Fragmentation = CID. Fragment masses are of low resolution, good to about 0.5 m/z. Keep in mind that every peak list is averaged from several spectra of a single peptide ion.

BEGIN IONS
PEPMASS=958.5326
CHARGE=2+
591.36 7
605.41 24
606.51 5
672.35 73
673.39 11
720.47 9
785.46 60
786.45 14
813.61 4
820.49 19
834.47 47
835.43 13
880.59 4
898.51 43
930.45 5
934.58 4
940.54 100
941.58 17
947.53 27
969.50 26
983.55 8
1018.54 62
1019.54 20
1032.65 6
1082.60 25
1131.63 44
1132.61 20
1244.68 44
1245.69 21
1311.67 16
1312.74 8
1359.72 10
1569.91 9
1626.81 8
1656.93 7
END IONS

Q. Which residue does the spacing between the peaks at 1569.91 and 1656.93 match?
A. A gap of 87.02 fits serine (S), residue mass 87.03.

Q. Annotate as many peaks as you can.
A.
605.41  y(5)
720.47  y(6)
834.47  y(7)
947.53  y(8)
1018.54  y(9)
1131.63  y(10)
1244.68  y(11)
1359.72  y(12)
1569.91  y(14)
1656.93  y(15)
672.35  b(5)
785.46  b(6)
898.51  b(7)
969.50  b(8)
1082.60  b(9)
1311.67  b(11)
930.45  y(8)-NH3
880.59  b(7)-H2O
606.51  y(5) isotope
673.39  b(5) isotope
786.45  b(6) isotope
835.43  y(7) isotope
1019.54  y(9) isotope
1132.61  y(10) isotope
1245.69  y(11) isotope
1312.74  b(11) isotope

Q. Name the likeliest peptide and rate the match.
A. [iTRAQ4plex]-DSPLDIIAINDTGGVK[iTRAQ4plex] (very high, 99%)

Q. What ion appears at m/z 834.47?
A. The peak at m/z 834.47 is the ion y(7), which here means the last 7 residues (NDTGGVK), charge 1+.

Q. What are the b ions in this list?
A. b5, b6, b7, b8, b9 and b11.

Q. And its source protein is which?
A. Glyceraldehyde-3-phosphate dehydrogenase GAPA1, chloroplastic (GAPA1, P25856), residues 85 to 100.

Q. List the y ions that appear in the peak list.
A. y5, y6, y7, y8, y9, y10, y11, y12, y14 and y15.